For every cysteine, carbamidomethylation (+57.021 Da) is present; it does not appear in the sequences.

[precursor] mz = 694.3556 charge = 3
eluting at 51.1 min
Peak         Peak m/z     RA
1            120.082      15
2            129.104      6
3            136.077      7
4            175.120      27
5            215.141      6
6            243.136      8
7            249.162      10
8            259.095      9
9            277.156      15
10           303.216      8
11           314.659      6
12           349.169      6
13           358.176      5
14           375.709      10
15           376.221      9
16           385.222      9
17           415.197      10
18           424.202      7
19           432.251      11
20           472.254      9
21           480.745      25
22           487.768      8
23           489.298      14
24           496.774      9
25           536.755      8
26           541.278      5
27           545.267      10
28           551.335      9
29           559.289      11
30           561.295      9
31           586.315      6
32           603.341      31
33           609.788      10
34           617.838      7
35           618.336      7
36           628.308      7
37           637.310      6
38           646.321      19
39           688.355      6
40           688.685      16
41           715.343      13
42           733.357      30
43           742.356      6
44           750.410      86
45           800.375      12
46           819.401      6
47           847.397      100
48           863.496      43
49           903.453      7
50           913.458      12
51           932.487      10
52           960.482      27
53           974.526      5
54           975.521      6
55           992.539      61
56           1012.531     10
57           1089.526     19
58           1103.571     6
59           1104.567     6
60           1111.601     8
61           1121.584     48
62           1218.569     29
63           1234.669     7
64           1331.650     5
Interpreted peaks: 120.08 is F immonium, 175.12 is y1, 215.14 is internal-LE-CO, 243.14 is internal-LE, 259.10 is internal-EE, 303.22 is y2, 314.66 is b6-H2O++, 358.18 is b7-H2O++, 375.71 is y5++, 385.22 is b3, 415.20 is b8-H2O++, 424.20 is b8++, 432.25 is y6++, 472.25 is b4, 480.75 is b9++, 487.77 is y7-H2O++, 489.30 is y3, 496.77 is y7++, 536.76 is b10-NH3++, 541.28 is b5-H2O, 545.27 is b10++, 559.29 is b5, 561.30 is y8++, 586.32 is y4-NH3, 603.34 is y4, 609.79 is b11++, 617.84 is y9++, 618.34 is y9++ isotope, 628.31 is b6-H2O, 646.32 is b6, 688.36 is precursor-H2O+++, 688.69 is precursor-NH3+++, 715.34 is b7-H2O, 733.36 is b7, 750.41 is y5, 819.40 is a8, 847.40 is b8, 863.50 is y6, 932.49 is a9, 960.48 is b9, 974.53 is y7-H2O, 975.52 is y7-NH3, 992.54 is y7, 1089.53 is b10, 1103.57 is y8-H2O, 1104.57 is y8-NH3, 1121.58 is y8, 1218.57 is b11, 1234.67 is y9, 1331.65 is b12
Match: REVSSSSNLEEIFNWKR
Estimated probability: 99%
Alternative assignments: nothing close
Mods: none
Molecular formula: C90H141N27O30
Protein: Protein ABHD15 (ABHD15, Q6UXT9)
Taxon: Homo sapiens
Order taken from the database: R1-V3

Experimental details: In terms of species, the sample is from Homo sapiens. Cleavage enzyme: trypsin. Fragmented by HCD.